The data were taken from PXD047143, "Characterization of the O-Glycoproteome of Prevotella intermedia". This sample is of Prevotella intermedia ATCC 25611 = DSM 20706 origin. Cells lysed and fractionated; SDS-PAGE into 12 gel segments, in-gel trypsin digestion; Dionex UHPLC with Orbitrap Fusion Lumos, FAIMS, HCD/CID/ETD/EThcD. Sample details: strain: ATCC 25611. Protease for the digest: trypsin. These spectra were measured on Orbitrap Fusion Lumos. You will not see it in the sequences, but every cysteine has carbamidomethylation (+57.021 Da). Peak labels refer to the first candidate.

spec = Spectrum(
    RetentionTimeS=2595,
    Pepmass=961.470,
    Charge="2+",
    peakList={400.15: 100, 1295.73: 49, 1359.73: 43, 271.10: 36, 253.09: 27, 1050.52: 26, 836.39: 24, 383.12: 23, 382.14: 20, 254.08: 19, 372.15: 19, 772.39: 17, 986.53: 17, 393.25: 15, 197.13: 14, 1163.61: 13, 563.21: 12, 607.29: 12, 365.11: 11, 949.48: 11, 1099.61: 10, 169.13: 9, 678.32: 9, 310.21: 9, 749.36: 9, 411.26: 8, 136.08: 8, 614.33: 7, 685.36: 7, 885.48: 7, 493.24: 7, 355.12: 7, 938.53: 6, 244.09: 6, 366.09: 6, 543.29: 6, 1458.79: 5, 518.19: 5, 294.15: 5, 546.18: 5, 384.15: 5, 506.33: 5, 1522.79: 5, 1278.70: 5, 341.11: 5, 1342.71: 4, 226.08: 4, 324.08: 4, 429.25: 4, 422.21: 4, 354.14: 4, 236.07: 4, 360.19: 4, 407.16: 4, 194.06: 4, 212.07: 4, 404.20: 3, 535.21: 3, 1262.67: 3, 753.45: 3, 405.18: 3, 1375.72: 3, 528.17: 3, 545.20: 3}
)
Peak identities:
| m/z | ion |
|---|---|
| 136.08 | imm Y |
| 169.13 | internal PV-28 |
| 197.13 | internal PV |
| 226.08 | internal NE-18 |
| 244.09 | internal NE |
| 253.09 | b2-18 |
| 254.08 | b2-17 |
| 271.10 | b2 |
| 294.15 | y2 |
| 310.21 | internal PVI |
| 360.19 | internal YPV |
| 372.15 | a3 |
| 382.14 | b3-18 |
| 383.12 | b3-17 |
| 400.15 | b3 |
| 404.20 | y3-18 |
| 405.18 | y3-17 |
| 407.16 | internal NEY |
| 411.26 | internal PVIT |
| 422.21 | y3 |
| 429.25 | y4-64 |
| 493.24 | y4 |
| 535.21 | a4 |
| 543.29 | y5-64 |
| 545.20 | b4-18 |
| 546.18 | b4-17 |
| 563.21 | b4 |
| 607.29 | y5 |
| 614.33 | y6-64 |
| 678.32 | y6 |
| 685.36 | y7-64 |
| 749.36 | y7 |
| 772.39 | y8-64 |
| 836.39 | y8 |
| 885.48 | y9-64 |
| 949.48 | y9 |
| 986.53 | y10-64 |
| 1050.52 | y10 |
| 1099.61 | y11-64 |
| 1163.61 | y11 |
| 1262.67 | y12 |
| 1295.73 | y13-64 |
| 1342.71 | y13-17 |
| 1359.73 | y13 |
| 1458.79 | y14-64 |
| 1522.79 | y14 |
First choice: [+42.0106]-NNEYPVITISAANAQM[+15.9949]K
Est. probability: 0.50